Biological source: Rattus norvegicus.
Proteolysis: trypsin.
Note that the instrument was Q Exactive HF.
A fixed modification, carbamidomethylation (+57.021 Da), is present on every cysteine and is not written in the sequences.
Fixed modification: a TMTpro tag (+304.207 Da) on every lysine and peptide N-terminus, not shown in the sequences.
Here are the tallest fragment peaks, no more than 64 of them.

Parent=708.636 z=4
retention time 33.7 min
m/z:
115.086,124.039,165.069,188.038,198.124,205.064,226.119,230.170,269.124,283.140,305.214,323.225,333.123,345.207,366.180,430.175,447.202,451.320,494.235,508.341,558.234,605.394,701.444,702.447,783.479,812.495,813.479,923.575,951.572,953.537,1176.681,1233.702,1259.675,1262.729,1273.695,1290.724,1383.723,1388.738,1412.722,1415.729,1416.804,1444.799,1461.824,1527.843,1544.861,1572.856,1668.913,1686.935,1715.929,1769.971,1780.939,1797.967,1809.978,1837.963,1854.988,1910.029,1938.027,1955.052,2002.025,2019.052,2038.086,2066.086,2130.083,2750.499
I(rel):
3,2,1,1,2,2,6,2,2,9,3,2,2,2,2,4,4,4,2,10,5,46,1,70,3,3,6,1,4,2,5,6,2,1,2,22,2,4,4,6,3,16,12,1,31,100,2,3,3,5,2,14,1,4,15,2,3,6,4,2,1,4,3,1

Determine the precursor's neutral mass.
2830.515 Da, which is the difference m/z − 1.00728 multiplied by 4.

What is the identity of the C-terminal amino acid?
Lysine, K.

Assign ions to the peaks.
[(451.320, "y(1) +K"), (508.341, "y(2) +G"), (605.394, "y(3) +P"), (702.447, "y(4) +P"), (1259.675, "y(9)"), (783.479, "b(4)"), (951.572, "b(6) +PA"), (1176.681, "b(8) +PQ"), (1233.702, "b(9) +G"), (1290.724, "b(10) +G"), (1444.799, "b(12) +PG"), (1572.856, "b(13) +Q"), (1797.967, "b(15) +PQ"), (1854.988, "b(16) +G"), (2002.025, "b(17) +M(+15.99)"), (2130.083, "b(18) +Q"), (813.479, "y(5)-NH3"), (1273.695, "b(10)-NH3"), (1780.939, "b(15)-NH3"), (1837.963, "b(16)-NH3"), (1938.027, "b(17)-CH4SO"), (2066.086, "b(18)-CH4SO"), (923.575, "a(6)"), (1262.729, "a(10)"), (1416.804, "a(12)"), (1544.861, "a(13)"), (1769.971, "a(15)"), (198.124, "internal PQ-CO"), (205.064, "internal GM(+15.99)"), (226.119, "internal PQ"), (269.124, "internal GGPG"), (283.140, "internal PQG"), (333.123, "internal QGM(+15.99)"), (430.175, "internal PQGM(+15.99)"), (494.235, "internal PQGGPG"), (558.234, "internal PQGM(+15.99)Q"), (305.214, "tag ion")]

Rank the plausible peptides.
PPQRPAPQGGPGQPQGM(+15.99)QPPGK (95%)

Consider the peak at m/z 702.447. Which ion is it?
m/z 702.447 is identified as y(4), representing the last 4 residues (PPGK), charge 1+.

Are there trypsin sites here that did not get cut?
Missed cleavages: none.